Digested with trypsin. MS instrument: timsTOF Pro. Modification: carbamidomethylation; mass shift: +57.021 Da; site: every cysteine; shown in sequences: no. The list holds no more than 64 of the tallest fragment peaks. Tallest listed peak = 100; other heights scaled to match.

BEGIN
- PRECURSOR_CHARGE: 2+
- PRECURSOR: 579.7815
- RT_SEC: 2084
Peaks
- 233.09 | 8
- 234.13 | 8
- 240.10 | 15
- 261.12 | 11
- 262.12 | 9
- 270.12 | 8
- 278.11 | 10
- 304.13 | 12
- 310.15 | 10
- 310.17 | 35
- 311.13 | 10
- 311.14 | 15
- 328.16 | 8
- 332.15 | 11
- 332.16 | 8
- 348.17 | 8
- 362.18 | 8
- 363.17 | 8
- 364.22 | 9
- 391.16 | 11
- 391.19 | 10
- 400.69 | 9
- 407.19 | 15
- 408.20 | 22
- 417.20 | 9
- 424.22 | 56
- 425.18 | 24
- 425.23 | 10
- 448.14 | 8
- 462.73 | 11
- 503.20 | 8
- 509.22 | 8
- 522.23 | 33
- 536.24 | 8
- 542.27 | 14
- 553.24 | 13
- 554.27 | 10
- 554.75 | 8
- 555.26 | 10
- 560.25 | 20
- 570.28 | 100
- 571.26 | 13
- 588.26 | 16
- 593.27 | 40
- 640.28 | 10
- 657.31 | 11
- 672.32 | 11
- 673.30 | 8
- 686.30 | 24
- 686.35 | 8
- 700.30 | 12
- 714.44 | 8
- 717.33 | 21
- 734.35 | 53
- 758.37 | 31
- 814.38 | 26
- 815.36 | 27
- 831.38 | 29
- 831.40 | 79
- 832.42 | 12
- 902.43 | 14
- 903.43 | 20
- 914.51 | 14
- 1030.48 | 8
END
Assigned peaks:
m/z 831.40: y6
m/z 424.22: y3
m/z 734.35: y5
m/z 310.17: y2
m/z 831.38: b7-H2O
m/z 814.38: y6-NH3
m/z 425.18: internal-YFN
m/z 717.33: b6-H2O
m/z 407.19: y3-NH3
m/z 311.14: b3-NH3
m/z 240.10: b2-NH3
m/z 902.43: y7
m/z 571.26: p-NH3^2+
m/z 332.15: internal-APY
m/z 261.12: internal-PY
m/z 310.15: b3-H2O
m/z 278.11: internal-NY
m/z 262.12: internal-FN
m/z 328.16: b3
m/z 1030.48: y8
Hits:
  QQAPYFNYK [near certain, 99%]
Mods: none | Chemical formula: C55H75N13O15 | Theoretical neutral mass: 1157.5506 Da | Error: -1.8 ppm | Bond coverage: 6 of 8 | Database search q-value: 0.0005 | Protein match: Di-N-acetylchitobiase (ctbs, A0A8D0DE92) | Observed mass: 1157.548 Da | Order not fixed by the main ion series: Y5-F6, Y8-K9